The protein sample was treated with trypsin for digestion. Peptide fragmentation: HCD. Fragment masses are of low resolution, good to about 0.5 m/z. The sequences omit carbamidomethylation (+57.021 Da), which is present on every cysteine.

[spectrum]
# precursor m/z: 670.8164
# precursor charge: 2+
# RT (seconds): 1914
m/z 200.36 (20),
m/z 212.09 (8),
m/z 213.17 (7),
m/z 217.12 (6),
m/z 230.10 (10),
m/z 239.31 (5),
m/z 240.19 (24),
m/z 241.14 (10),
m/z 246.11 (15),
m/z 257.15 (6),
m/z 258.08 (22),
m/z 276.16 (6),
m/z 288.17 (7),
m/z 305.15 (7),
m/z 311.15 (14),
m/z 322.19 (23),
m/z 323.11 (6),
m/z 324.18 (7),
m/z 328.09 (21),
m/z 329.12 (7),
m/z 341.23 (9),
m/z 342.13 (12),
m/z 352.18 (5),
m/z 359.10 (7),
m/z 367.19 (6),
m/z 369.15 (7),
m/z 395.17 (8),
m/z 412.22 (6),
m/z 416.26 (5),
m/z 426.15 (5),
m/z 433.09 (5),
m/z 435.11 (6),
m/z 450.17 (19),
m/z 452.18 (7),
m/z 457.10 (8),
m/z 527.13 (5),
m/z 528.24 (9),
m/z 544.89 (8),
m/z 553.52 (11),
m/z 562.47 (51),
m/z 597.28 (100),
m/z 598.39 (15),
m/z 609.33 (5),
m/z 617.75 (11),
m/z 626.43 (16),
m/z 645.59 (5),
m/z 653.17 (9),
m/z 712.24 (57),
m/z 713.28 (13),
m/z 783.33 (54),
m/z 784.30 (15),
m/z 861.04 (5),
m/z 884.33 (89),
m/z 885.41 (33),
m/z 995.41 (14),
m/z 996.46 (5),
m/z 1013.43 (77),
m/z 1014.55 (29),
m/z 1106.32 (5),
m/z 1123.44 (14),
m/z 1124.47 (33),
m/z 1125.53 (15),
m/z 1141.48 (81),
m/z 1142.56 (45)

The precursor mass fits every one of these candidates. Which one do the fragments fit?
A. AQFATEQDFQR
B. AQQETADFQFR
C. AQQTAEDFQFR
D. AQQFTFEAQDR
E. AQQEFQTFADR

It's B: AQQETADFQFR.

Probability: 99%
Peaks accounted for: y(2)-NH3 = 305.15, b(3)-NH3 = 311.15, y(2) = 322.19, b(3) = 328.09, y(3)-NH3 = 433.09, y(3) = 450.17, b(4) = 457.10, y(4) = 597.28, y(4) iso1 = 598.39, y(10)-H2O++ = 626.43, y(5) = 712.24, y(5) iso1 = 713.28, y(6) = 783.33, y(6) iso1 = 784.30, y(7) = 884.33, y(7) iso1 = 885.41, y(8)-H2O = 995.41, y(8) = 1013.43, y(8) iso1 = 1014.55, y(9)-H2O = 1123.44, y(9)-NH3 = 1124.47, y(9)-NH3 iso1 = 1125.53, y(9) = 1141.48, y(9) iso1 = 1142.56